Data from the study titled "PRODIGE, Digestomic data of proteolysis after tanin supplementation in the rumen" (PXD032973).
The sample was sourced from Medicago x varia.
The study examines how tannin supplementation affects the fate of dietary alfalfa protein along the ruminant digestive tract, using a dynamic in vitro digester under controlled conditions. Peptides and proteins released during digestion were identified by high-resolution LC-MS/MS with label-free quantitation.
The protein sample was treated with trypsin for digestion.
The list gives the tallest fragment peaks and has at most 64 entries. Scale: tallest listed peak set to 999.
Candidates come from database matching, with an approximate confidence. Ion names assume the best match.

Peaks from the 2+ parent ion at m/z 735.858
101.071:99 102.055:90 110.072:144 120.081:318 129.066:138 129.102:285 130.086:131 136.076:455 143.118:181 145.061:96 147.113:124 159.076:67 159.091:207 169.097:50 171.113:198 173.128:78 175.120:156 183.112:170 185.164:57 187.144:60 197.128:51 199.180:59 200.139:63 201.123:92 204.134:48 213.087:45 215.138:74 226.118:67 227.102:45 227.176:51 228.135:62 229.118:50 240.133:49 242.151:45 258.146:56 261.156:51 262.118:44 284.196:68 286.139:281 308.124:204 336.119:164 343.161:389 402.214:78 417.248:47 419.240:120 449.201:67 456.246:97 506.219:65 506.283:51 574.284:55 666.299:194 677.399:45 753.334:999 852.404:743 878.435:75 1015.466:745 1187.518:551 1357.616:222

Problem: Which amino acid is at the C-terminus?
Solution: R = arginine.

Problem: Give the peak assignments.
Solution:
  175.120 y1
  419.240 y3
  666.299 y5
  753.334 y6
  852.404 y7
  1015.466 y8
  1187.518 y9
  1357.616 y11
  171.113 b2
  284.196 b3
  456.246 b4
  402.214 y3-NH3
  143.118 a2
  258.146 int. LD(+57.02)-CO
  286.139 int. LD(+57.02)
  308.124 int. D(+57.02)Y-CO
  336.119 int. D(+57.02)Y
  343.161 int. GLD(+57.02)
  449.201 int. LD(+57.02)Y
  120.081 imm F
  136.076 imm Y

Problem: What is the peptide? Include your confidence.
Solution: LGLD(+57.02)YVSC(+57.02)SPFR - 90%

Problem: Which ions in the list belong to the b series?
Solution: b2, b3 and b4.